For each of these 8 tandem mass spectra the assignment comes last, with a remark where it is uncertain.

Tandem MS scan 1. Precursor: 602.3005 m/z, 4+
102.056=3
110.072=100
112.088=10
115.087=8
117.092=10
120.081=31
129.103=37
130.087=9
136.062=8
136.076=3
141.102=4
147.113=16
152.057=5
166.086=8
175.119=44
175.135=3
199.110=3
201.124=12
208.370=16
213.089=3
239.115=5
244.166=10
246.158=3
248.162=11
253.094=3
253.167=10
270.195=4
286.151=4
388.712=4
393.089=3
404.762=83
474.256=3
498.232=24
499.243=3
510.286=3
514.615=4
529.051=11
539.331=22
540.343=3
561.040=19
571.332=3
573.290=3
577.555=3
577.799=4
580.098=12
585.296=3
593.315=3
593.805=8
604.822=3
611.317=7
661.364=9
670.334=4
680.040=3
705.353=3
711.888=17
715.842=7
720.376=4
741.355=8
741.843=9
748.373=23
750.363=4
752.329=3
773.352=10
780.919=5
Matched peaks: imm. H 110.07 | y7++ 404.76 | y1 175.12 | b4 498.23 | b6 748.37 | y5 539.33 | y13-H3PO4++ 711.89 | int LS 201.12 | imm. R-NH3 112.09 | y12-H3PO4++ 661.36 | b10++ 593.81 | b5 611.32 | int HT 239.12 | b2 286.15 | int LR 270.20 | a6 720.38 | prec-H3PO4++++ 577.56 | a1 102.06 | y11-H3PO4++ 604.82 | int PD 213.09 | b10-NH3++ 585.30
Putative peptide: ERPDLHHTLSS[Phospho]EDLRPPAVR selected as M+1
ID confidence: 0.75
Other possibilities: ERPDLHHTLS[Phospho]SEDLRPPAVR selected as M+1 - 0.20
Localization is not certain.
Taxon: Neurospora crassa

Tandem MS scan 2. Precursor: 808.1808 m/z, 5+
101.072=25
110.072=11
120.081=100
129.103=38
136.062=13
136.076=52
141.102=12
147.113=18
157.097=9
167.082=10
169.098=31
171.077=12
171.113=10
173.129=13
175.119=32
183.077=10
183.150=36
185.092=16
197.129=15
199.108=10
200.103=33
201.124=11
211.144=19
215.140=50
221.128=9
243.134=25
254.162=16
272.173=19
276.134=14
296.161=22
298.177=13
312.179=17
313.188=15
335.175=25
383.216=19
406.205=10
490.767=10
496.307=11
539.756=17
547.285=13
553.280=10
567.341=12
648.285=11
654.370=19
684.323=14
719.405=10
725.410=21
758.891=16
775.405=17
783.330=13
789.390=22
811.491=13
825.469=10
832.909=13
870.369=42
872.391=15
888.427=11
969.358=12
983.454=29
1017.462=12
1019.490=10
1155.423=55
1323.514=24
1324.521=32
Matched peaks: imm. F 120.08 | a2 215.14 | y1 175.12 | imm. Q 101.07 | b2 243.13 | b3-H2O 296.16 | y15++ 789.39 | y7 725.41 | y6 654.37 | y3 383.22 | y2 312.18 | int IAQ 313.19 | y13++ 684.32 | int SPI 298.18 | y16++ 832.91 | y5 567.34 | y4 496.31 | y17-NH3++ 888.43 | imm. H 110.07
Putative peptide: EIAQPTGDKTAAQFSVS[Phospho]PSTFQSPISSSSFM[Oxidation]ASALAHR selected as M+1
ID confidence: 0.30
Other possibilities: EIAQPT[Phospho]GDKTAAQFSVSPSTFQSPISSSSFM[Oxidation]ASALAHR selected as M+1 - 0.15; EIAQPTGDKT[Phospho]AAQFSVSPSTFQSPISSSSFM[Oxidation]ASALAHR selected as M+1 - 0.15; EIAQPTGDKTAAQFS[Phospho]VSPSTFQSPISSSSFM[Oxidation]ASALAHR selected as M+1 - 0.10
Localization is not certain.

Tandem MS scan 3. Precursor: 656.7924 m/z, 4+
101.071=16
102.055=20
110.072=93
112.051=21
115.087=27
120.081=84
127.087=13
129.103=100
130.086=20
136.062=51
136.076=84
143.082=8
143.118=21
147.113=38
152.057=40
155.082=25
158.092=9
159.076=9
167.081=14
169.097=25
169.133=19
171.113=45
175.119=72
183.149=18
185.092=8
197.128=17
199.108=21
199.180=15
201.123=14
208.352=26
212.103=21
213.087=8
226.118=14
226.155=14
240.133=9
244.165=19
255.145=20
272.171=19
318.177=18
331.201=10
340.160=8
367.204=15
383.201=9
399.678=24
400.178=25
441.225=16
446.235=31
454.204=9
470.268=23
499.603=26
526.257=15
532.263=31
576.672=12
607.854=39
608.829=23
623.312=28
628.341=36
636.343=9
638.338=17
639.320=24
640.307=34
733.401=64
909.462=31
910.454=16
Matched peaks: imm. H 110.07 | imm. Y 136.08 | y1 175.12 | a2 171.11 | y6 628.34 | y9 909.46 | y4 470.27 | b2 199.11 | y2-NH3 255.15 | y2 272.17 | y1-NH3 158.09 | y7++ 383.20
Putative peptide: TPNGDTRPMS[Phospho]PMSYVSGHGTPTPR selected as M+1
ID confidence: 0.55
Other possibilities: TPNGDTRPMSPMSY[Phospho]VSGHGTPTPR selected as M+1 - 0.15; TPNGDTRPMSPMS[Phospho]YVSGHGTPTPR selected as M+1 - 0.10; TPNGDT[Phospho]RPMSPMSYVSGHGTPTPR selected as M+1 - 0.05
Localization is not certain.
Taxon: Neurospora crassa

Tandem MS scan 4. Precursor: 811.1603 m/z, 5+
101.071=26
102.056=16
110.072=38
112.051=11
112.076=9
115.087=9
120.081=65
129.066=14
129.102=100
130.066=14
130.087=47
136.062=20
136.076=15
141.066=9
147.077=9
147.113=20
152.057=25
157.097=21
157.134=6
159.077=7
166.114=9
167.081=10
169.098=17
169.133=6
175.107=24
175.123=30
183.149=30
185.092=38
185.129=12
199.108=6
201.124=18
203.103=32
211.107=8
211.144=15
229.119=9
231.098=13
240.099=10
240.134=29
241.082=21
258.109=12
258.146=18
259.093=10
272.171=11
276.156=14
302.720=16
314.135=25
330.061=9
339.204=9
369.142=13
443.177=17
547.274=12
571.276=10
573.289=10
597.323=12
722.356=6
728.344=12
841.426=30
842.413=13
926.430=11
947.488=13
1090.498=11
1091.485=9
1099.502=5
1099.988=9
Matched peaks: y1-H2O 129.10 | y1-NH3 130.09 | imm. H 110.07 | b2-H2O 185.09 | b2 203.10 | imm. Q 101.07 | b3-H2O 314.14 | a2 175.11 | y1 147.11 | y2-H2O 258.15 | b4-H2O 443.18 | imm. E 102.06 | y2-NH3++ 130.07 | y2 276.16 | y5 547.27 | int PLEEK 597.32 | b24+++ 926.43 | int PSEEK 571.28 | y20-H3PO4++ 1099.50
Putative peptide: TTEEQPSEEKPLEEKPAEEETVHEDTSS[Phospho]EKAAEEK selected as M+1
ID confidence: 0.15
Other possibilities: TTEEQPSEEKPLEEKPAEEETVHEDTS[Phospho]SEKAAEEK selected as M+1 - 0.10; TTEEQPSEEKPLEEKPAEEET[Phospho]VHEDTSSEKAAEEK selected as M+1 - 0.10; TTEEQPSEEKPLEEKPAEEETVHEDT[Phospho]SSEKAAEEK selected as M+1 - 0.05
Localization is not certain.

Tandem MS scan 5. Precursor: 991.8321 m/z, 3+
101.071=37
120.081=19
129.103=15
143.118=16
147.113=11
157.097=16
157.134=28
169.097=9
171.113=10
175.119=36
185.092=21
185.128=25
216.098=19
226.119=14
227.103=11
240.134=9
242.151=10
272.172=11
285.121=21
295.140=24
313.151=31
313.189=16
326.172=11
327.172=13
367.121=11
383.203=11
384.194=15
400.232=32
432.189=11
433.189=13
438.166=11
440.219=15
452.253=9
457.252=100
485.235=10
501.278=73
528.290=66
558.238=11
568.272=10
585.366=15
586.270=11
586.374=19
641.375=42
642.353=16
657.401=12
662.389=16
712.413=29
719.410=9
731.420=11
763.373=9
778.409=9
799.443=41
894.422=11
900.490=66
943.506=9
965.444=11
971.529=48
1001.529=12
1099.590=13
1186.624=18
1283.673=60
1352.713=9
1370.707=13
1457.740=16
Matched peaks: y5 457.25 | y10 900.49 | y6 528.29 | y14 1283.67 | y11 971.53 | y7 641.38 | y9 799.44 | imm. Q 101.07 | y1 175.12 | y4 400.23 | int PSQ 313.15 | y8 712.41 | a2 157.13 | b2 185.13 | int PSQ-H2O 295.14 | int SP 185.09 | int SQ 216.10 | y13 1186.62 | int GI-CO 143.12 | b3 313.19 | y16 1457.74 | int SP-CO 157.10 | int AGP 226.12 | y12 1099.59 | y15 1370.71 | y4-NH3 383.20 | int GI 171.11 | int IQ 242.15 | b6-H2O 568.27 | b5 485.24 | b8-H2O 778.41
Putative peptide: AIQN[Deamidated]GTPLSPT[Phospho]LAGISSPSQATSALAGPGAR selected as M+1
ID confidence: 0.85
Theoretical neutral mass: 2971.4652 Da; Taxon: Neurospora crassa

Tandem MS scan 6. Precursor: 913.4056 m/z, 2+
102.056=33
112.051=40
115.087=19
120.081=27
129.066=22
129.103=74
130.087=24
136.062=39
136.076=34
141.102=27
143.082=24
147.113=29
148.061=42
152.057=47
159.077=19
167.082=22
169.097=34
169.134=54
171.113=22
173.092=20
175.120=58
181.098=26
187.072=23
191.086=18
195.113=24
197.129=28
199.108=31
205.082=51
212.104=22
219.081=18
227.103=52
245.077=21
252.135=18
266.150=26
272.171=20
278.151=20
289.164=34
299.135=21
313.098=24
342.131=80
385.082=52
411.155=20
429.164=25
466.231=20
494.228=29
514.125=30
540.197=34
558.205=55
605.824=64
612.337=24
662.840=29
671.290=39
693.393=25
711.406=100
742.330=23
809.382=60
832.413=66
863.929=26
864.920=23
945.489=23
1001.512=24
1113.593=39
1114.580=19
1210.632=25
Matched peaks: y9 832.41 | y13++ 605.82 | y1 175.12 | y12 1113.59 | y13 1210.63 | y10 945.49 | a2 191.09 | b2 219.08
Putative peptide: SMT[Phospho]N[Deamidated]TPPALGAGGMVNAR
ID confidence: 0.30
Other possibilities: SMTNT[Phospho]PPALGAGGMVNAR selected as M+1 - 0.15; SMT[Phospho]NTPPALGAGGMVNAR selected as M+1 - 0.15; S[Phospho]MTNTPPALGAGGMVNAR selected as M+1 - 0.05

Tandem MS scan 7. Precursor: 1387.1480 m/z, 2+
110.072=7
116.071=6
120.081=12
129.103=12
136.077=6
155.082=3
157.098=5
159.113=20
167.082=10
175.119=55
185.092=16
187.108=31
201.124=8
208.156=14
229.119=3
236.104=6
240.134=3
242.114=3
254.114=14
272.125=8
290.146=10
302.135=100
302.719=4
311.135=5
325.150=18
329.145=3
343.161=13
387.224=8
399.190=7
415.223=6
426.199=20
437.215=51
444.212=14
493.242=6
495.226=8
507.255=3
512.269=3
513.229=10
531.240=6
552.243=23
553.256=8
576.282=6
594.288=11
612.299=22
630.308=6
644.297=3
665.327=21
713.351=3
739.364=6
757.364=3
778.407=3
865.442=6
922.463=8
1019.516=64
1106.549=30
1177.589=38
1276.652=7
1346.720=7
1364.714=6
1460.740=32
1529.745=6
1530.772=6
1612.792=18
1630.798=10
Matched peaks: b3 302.14 | y9 1019.52 | y1 175.12 | y3 437.22 | y11 1177.59 | y14 1460.74 | b2 187.11 | y10 1106.55 | y4 552.24 | y5 665.33 | a2 159.11 | int PS 185.09 | int PSSAT 444.21 | int PSS-H2O 254.11 | int PSSA 343.16 | imm. F 120.08 | int PS-H2O 167.08 | y16-H3PO4 1630.80 | y2 290.15 | a4 387.22 | int PSS 272.13 | int VT 201.12 | y8 922.46 | y12 1276.65 | y7 865.44 | b4 415.22 | b8-H2O 739.36 | int PSSATS 531.24 | int PS-CO 157.10 | int SPGS 329.15 | y6 778.41 | int DL 229.12 | int SPG 242.11 | b5 512.27 | int PG 155.08
Putative peptide: SVDLPSSATSVTS[Phospho]PSVASPGSILDFDR selected as M+1
ID confidence: 0.90
Other possibilities: SVDLPSSATSVT[Phospho]SPSVASPGSILDFDR selected as M+1 - 0.05
Localization is not certain.
Theoretical neutral mass: 2771.2903 Da; Taxon: Neurospora crassa

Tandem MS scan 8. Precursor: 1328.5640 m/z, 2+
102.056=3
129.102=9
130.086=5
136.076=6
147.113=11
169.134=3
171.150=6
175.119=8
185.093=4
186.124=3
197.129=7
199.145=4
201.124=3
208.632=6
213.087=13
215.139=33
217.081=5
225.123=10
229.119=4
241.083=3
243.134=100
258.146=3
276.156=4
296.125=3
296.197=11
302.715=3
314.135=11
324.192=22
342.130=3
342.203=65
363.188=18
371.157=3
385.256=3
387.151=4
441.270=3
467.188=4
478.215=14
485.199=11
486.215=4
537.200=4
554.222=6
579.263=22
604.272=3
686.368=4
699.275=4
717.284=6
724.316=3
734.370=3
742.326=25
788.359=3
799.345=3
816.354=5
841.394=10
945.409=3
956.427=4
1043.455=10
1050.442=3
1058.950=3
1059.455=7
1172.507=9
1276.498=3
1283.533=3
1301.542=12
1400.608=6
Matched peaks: b2 243.13 | b3 342.20 | a2 215.14 | y6 742.33 | b3-H2O 324.19 | y5 579.26 | y3 363.19 | y4 478.22 | int PD 213.09 | y11 1301.54 | int PDT 314.14 | int VVP 296.20 | int PDTGN 485.20 | y1 147.11 | y9 1043.46 | y7 841.39 | b2-H2O 225.12 | y1-H2O 129.10 | y10 1172.51 | int VP 197.13 | y19-H3PO4++ isotope 1059.46 | imm. Y 136.08 | y12 1400.61 | int VV-CO 171.15 | int DT 217.08 | y1-NH3 130.09 | int VE 229.12 | int PD-CO 185.09 | y8 956.43 | y2 276.16 | int VV 199.15 | y2-H2O 258.15 | y11-H2O 1283.53 | int VP-CO 169.13 | y6-H2O 724.32 | y19-H3PO4++ 1058.95 | a1 102.06 | int PDTG 371.16 | int VE-CO 201.12 | int PDT-H2O 296.13 | b4 441.27
Putative peptide: ELVVPDTGNS[Phospho]YVEESDVYTDSEK selected as M+1
ID confidence: 0.55
Other possibilities: ELVVPDT[Phospho]GNSYVEESDVYTDSEK selected as M+1 - 0.40
Localization is not certain.
Taxon: Neurospora crassa

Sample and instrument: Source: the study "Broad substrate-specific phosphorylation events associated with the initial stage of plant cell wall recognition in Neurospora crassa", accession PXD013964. Species sampled: Neurospora crassa. The peptides come from proteins digested with trypsin. Spectrometer: Q Exactive.